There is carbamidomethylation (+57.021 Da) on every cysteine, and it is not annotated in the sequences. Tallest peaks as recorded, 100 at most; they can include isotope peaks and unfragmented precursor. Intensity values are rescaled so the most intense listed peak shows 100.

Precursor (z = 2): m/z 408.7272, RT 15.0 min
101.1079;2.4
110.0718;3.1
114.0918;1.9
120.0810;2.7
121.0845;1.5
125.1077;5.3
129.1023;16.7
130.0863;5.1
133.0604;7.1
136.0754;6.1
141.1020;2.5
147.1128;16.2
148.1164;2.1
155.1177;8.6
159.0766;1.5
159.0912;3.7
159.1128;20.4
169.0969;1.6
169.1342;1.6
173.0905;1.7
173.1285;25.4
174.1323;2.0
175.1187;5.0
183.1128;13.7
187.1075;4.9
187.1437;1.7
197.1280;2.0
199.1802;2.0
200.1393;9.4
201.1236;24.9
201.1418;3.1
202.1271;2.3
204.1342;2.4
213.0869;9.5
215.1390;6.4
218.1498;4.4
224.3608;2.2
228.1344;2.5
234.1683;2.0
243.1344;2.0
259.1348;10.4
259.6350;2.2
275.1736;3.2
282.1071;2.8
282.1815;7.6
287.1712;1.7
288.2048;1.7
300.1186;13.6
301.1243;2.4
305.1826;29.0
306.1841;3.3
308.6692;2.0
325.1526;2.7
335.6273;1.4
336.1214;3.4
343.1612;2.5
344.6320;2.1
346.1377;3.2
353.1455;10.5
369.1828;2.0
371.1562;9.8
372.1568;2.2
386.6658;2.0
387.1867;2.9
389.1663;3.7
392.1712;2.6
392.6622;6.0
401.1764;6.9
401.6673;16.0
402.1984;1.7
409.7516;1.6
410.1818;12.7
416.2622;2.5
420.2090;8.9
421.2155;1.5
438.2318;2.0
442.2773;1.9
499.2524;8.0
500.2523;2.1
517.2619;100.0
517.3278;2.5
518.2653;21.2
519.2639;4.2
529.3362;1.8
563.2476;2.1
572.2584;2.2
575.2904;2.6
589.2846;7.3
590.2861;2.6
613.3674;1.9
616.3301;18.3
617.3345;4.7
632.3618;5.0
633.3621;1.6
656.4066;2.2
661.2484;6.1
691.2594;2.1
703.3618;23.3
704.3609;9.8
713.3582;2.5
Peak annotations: 147.11 (y1) | 218.15 (y2) | 305.18 (y3) | 420.21 (y4) | 517.26 (y5) | 259.13 (y5++) | 616.33 (y6) | 308.67 (y6++) | 703.36 (y7) | 201.12 (b2) | 129.10 (y1-H2O) | 130.09 (y1-NH3) | 200.14 (y2-H2O) | 287.17 (y3-H2O) | 402.20 (y4-H2O) | 499.25 (y5-H2O) | 183.11 (b2-H2O) | 282.18 (b3-H2O) | 173.13 (a2) | 159.08 (int SA) | 159.11 (int SV-CO) | 169.10 (int SV-H2O) | 169.13 (int VP-CO) | 187.11 (int SV) | 197.13 (int VP) | 213.09 (int PD) | 282.11 (int PDS-H2O) | 300.12 (int PDS) | 371.16 (int PDSA) | 101.11 (immonium K) | 148.12 (y1 M+1) | 174.13 (a2 M+1) | 201.14 (y2-H2O M+1) | 202.13 (b2 M+1) | 259.64 (y5++ M+1) | 301.12 (int PDS M+1) | 306.18 (y3 M+1) | 372.16 (int PDSA M+1) | 421.22 (y4 M+1) | 500.25 (y5-H2O M+1) | 518.27 (y5 M+1) | 519.26 (y5 M+2) | 617.33 (y6 M+1) | 704.36 (y7 M+1)
ID: LSVPDSAK
Confidence: 0.99
Elemental formula: C35H61N9O13; Bonds covered: 7 of 7; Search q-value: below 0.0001; Observed mass: 815.440 Da

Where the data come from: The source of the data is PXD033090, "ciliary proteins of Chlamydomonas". Sample origin: Chlamydomonas reinhardtii. Sample details: strain: 21gr (CC-1690, mt+); genotype: wild type; material: cilia. Protease for the digest: trypsin. For these measurements the instrument was Q Exactive HF and fragmentation was done by HCD.